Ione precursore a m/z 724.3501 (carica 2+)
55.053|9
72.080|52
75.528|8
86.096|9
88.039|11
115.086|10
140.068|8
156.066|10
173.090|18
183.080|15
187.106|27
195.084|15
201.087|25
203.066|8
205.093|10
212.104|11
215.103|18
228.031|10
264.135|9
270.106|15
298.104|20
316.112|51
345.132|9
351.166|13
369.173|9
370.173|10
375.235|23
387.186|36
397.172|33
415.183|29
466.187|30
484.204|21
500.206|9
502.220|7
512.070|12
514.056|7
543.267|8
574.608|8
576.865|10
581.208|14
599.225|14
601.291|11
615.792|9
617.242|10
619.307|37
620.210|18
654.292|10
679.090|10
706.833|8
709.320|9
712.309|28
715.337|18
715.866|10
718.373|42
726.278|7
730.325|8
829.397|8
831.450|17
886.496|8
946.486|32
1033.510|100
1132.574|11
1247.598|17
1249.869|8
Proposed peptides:
1) EADVSDLVDETVR | 99%
Mods: none; Error: +1.3 ppm; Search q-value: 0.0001; Protein match: 3-oxoacyl-ACP reductase (fabG3, I3R4S0); Position in protein: 67-79; Precursor neutral mass: 1446.686 Da
Assigned peaks:
imm V: 72.08
imm L/I: 86.10
imm D: 88.04
a2: 173.09
b2-18: 183.08
int. VS: 187.11
b2: 201.09
int. SD: 203.07
int. DV: 215.10
b3-18: 298.10
b3: 316.11
y3: 375.24
a4: 387.19
b4-18: 397.17
b4: 415.18
b5-18: 484.20
b5: 502.22
b6-18: 599.23
y5-18: 601.29
y11-17^2+: 615.79
b6: 617.24
y5: 619.31
b7-18: 712.31
precursor-18^2+: 715.34
y6: 718.37
b7: 730.33
b8: 829.40
y7: 831.45
y8: 946.49
y9: 1033.51
y10: 1132.57
y11: 1247.60

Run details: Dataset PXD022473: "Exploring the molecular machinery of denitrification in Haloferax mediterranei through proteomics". The sample was sourced from Haloferax mediterranei ATCC 33500. The study characterises the membrane proteome of the haloarchaeon Haloferax mediterranei grown anaerobically with nitrate (denitrifying conditions). Membranes were solubilised with Triton X-100 into micelles, which were enriched for denitrification enzymes by two anion-exchange chromatography steps, and the crude extract and eluates were analysed by LC-MS/MS. Experimental condition: strain: R-4 (ATCC 33500); material: membrane fraction (detergent micelles); genotype: wild type; treatment: anaerobic with 50 mM nitrate (denitrifying); time: 6 days anaerobic incubation; medium: 20% salt water with 0.5% yeast extract; extract: Triton X-100 solubilised membrane proteins; method: reversed-phase peptide LC, positive ESI QTOF, Auto MS/MS. The sample was digested using trypsin. Acquired with CID fragmentation.